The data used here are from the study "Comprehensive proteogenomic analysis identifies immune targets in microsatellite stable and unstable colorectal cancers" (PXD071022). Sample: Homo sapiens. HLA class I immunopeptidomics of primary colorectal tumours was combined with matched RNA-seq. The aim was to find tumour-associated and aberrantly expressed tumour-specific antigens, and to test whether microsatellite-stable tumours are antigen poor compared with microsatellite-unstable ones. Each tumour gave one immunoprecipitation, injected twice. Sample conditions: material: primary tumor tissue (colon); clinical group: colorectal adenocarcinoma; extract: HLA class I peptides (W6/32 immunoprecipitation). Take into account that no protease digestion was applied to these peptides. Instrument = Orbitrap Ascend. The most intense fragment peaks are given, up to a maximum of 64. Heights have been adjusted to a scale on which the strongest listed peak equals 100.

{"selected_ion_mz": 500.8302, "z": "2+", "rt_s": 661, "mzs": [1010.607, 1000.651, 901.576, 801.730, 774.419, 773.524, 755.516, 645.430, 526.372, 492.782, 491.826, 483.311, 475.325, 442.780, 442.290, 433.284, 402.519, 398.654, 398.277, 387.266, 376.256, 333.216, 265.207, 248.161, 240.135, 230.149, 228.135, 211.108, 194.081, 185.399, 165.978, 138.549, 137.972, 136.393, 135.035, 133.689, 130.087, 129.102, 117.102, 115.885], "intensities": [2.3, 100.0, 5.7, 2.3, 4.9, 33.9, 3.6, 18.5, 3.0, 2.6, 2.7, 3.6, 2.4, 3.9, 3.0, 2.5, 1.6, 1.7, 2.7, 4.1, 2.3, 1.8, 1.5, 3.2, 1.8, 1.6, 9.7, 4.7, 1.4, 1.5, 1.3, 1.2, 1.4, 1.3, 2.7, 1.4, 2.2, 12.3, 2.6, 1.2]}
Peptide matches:
#1 VQKGLVKTK 0.99
Modified residues: none
Chemical formula: C45H85N13O12
Theoretical neutral mass: 999.6441 Da
Protein's organism: Homo sapiens
Identified fragments: 248.16 = y2, 376.26 = y3, 475.33 = y4, 645.43 = y6, 773.52 = y7, 387.27 = y7^2, 901.58 = y8, 228.14 = b2, 129.10 = y1-H2O, 130.09 = y1-NH3, 230.15 = y2-H2O, 755.52 = y7-H2O, 442.29 = y8-H2O^2, 442.78 = y8-NH3^2, 211.11 = b2-NH3, 491.83 = parent-H2O^2, 1000.65 = parent, 398.28 = internal KGLV